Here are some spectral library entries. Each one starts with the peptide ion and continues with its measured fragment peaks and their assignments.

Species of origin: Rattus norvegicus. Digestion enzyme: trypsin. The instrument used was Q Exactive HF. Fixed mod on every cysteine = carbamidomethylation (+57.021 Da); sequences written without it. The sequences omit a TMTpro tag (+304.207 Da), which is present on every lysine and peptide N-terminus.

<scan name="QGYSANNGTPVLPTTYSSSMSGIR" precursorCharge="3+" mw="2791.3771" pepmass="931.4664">
<masses>110.071 138.055 168.066 169.134 175.119 186.076 197.129 204.087 230.170 305.215 310.213 323.225 433.273 451.320 490.295 540.258 653.358 737.362 740.391 811.427 824.393 925.470 987.457 1039.512 1088.505 1096.534 1152.558 1169.587 1179.571 1180.558 1189.552 1197.582 1231.601 1268.595 1286.606 1399.689 1595.811 1700.863 1705.880 1843.980</masses>
<heights>4.2 11.3 3.6 15.3 5.6 3.5 19.7 7.6 5.6 5.4 5.5 8.6 6.2 8.1 4.7 4.4 15.5 4.8 12.8 12.6 9.9 11.5 10.3 10.1 9.8 18.3 4.6 5.5 4.4 7.5 7.7 21.6 4.5 4.8 100.0 12.5 37.2 10.0 9.0 4.8</heights>
<assignment>"" "" "" "int. PV-CO" "y1" "" "int. PV" "" "" "tag ion" "int. PVL" "" "b1" "" "b2" "" "b3" "y7" "b4" "b5" "y8" "b6" "y9" "b7" "y10" "b8" "" "a9" "b9-H2O" "y23^2+" "y11" "b9" "" "y12-H2O" "y12" "y13" "y15" "" "" ""</assignment>
</scan>
Certainty: almost certain, 99%

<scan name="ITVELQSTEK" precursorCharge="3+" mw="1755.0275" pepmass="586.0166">
<masses>143.082 171.076 197.128 198.087 203.103 215.139 216.098 225.123 229.118 230.170 242.150 305.214 388.288 390.304 418.299 440.283 451.320 501.336 519.346 562.352 580.363 590.419 600.404 617.411 618.415 681.410 719.462 732.421 746.455 747.457 750.432 768.442 832.546 860.541 861.466 878.490 879.474 896.501 988.601 1057.622</masses>
<heights>1.6 3.0 2.8 2.6 1.6 1.6 1.5 2.6 1.5 3.9 5.0 4.9 2.9 2.5 13.7 1.6 30.0 7.3 21.2 7.3 22.9 3.1 10.1 1.5 31.1 15.1 6.6 10.2 4.6 100.0 3.3 25.8 2.5 21.9 1.9 3.9 4.9 3.0 3.2 2.0</heights>
<assignment>"" "" "" "int. QS-H2O" "" "" "int. QS" "" "int. VE" "" "int. LQ" "tag ion" "" "a1" "b1" "" "y1" "b2-H2O" "b2" "y2-H2O" "y2" "a3" "b3-H2O" "" "b3" "y3" "a4" "" "" "b4" "y4-H2O" "y4" "a5" "b5" "" "y5-H2O" "y5-NH3" "y5" "b6" "b7-H2O"</assignment>
</scan>
Certainty: almost certain, 99%

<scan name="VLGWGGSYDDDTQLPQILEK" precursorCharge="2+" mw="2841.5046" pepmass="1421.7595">
<masses>226.119 230.170 233.180 305.214 339.203 376.288 388.288 404.283 451.320 517.367 574.388 580.363 693.447 732.473 760.468 806.531 817.489 874.513 934.595 961.543 996.606 1031.642 1124.606 1144.728 1239.633 1272.786 1354.661 1373.834 1469.688 1488.860 1570.736 1603.887 1670.798 1680.785 1698.794 1783.884 1793.865 1811.878 2824.497 2842.515</masses>
<heights>5.3 6.8 3.2 9.1 5.1 9.1 3.5 30.2 25.1 19.9 15.4 19.6 29.2 11.8 16.9 14.4 11.7 12.2 3.0 8.1 3.0 100.0 5.0 14.2 11.0 3.7 9.7 7.6 14.0 4.0 8.4 2.9 3.9 5.7 19.0 3.5 3.3 22.4 6.7 26.4</heights>
<assignment>"int. PQ" "" "" "tag ion" "int. QLP" "a1" "" "b1" "y1" "b2" "b3" "y2" "y3" "a4" "b4" "y4" "b5" "b6" "y5" "b7" "" "y6" "b8" "y7" "b9" "y8" "b10" "y9" "b11" "y10" "b12" "y11" "a13" "b13-H2O" "b13" "a14" "b14-H2O" "b14" "" "parent"</assignment>
</scan>
Certainty: almost certain, 99%

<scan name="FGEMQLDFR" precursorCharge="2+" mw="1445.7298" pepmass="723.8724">
<masses>110.071 120.081 158.092 175.119 190.098 230.170 233.180 260.106 305.161 305.215 322.187 323.225 420.188 424.288 437.214 452.283 509.305 610.352 638.347 661.385 760.453 769.388 809.398 869.451 897.446 965.422 968.431 970.439 995.461 1010.530 1125.558 1142.530 1214.563 1217.575 1268.577 1273.593 1285.600 1290.616 1315.601 1446.738</masses>
<heights>2.6 8.7 4.1 12.9 3.1 4.2 1.7 1.9 6.4 4.6 89.0 2.0 1.8 3.5 2.0 6.3 1.9 2.1 13.5 3.2 3.0 9.5 9.1 1.9 10.2 2.4 2.0 2.3 7.9 2.6 20.7 4.1 3.3 5.2 7.7 17.4 77.1 100.0 12.1 52.0</heights>
<assignment>"" "imm F" "y1-NH3" "y1" "" "" "" "int. MQ" "y2-NH3" "tag ion" "y2" "" "y3-NH3" "a1" "y3" "b1" "b2" "a3" "b3" "" "" "b4" "y6" "a5" "b5" "" "" "" "y8" "b6" "b7" "" "" "" "" "" "" "" "" "parent"</assignment>
</scan>
Certainty: almost certain, 99%